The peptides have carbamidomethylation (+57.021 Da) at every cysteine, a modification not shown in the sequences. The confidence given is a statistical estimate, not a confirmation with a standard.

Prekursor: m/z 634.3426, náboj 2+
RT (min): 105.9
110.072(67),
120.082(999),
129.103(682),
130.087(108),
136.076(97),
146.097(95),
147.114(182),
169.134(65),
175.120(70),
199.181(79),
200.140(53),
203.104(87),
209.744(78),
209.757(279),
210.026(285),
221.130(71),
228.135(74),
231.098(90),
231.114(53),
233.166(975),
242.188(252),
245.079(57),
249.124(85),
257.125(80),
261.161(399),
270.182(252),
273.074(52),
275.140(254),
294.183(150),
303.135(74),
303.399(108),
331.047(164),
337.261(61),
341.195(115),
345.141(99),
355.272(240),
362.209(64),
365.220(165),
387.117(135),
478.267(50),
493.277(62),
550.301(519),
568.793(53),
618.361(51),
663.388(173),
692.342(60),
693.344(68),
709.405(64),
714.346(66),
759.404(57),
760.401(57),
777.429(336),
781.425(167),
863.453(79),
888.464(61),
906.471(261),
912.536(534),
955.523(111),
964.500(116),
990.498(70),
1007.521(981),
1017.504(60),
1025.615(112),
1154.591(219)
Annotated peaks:
147.114  y1 +K
294.183  y2 +F
365.220  y3 +A
493.277  y4 +Q
550.301  y5 +G
663.388  y6 +I
777.429  y7 +N
906.471  y8 +E
1007.521  y9 +T
1154.591  y10 +F
261.161  b2 +IF
362.209  b3 +T
129.103  y1-H2O
130.087  y1-NH3
760.401  y7-NH3
888.464  y8-H2O
990.498  y9-NH3
568.793  y10-H2O^2
233.166  a2
200.140  internal-NI-CO
203.104  internal-TE-CO
221.130  internal-FT-CO
228.135  internal-NI
231.098  internal-TE
231.114  internal-FT-H2O
249.124  internal-FT
257.125  internal-GQA
345.141  internal-TEN
120.082  immonium F
Call: IFTENIGQAFK
ID confidence: 99%
Mods: none
Molecular formula: C59H90N14O17
Backbone bonds with an ion: 10 of 10
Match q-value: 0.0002
Protein's organism: Drosophila melanogaster
Specificity: one end was not made by the enzyme
Order not fixed by the main ion series: none

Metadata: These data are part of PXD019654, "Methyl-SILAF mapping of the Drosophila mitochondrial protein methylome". The material is from Drosophila melanogaster. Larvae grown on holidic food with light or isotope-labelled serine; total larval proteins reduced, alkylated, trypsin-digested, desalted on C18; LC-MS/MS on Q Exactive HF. Digestion of the proteins employed trypsin. Fragment ions were generated by HCD.